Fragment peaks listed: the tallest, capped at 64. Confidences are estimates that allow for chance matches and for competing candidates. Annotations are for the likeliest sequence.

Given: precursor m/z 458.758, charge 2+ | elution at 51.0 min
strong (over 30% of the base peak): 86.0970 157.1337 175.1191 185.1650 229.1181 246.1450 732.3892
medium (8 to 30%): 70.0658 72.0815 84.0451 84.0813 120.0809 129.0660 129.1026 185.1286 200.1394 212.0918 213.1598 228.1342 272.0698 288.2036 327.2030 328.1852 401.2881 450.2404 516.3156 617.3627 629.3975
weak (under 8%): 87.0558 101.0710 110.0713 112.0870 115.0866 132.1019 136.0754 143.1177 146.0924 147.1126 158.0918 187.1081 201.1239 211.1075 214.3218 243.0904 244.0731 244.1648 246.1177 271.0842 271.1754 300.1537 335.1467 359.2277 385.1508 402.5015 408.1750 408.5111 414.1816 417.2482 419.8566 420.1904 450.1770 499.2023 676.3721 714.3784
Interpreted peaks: 175.1191 is y1+; 288.2036 is y2+; 417.2482 is y3+; 617.3627 is y5+; 732.3892 is y6+; 185.1286 is b2+; 300.1537 is b3+; 158.0918 is y1-NH3+; 271.1754 is y2-NH3+; 714.3784 is y6-H2O+; 157.1337 is a2+; 84.0451 is immonium E-H2O; 86.0970 is immonium L/I; 112.0870 is immonium R-NH3
Suggested sequence: ALDSLELR 0.95
PTMs: none; Monoisotopic mass: 915.5025 Da; Bond coverage: 5 of 7; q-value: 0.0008; Protein match: Importin subunit alpha (DPMN_044997, A0A9D4D6W7); Species: Dreissena polymorpha; Neutral mass: 915.501 Da

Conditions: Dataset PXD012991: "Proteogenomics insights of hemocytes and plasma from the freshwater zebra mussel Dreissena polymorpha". The sample is from Dreissena polymorpha. For digestion, trypsin was used. The instrument in this experiment was Q Exactive.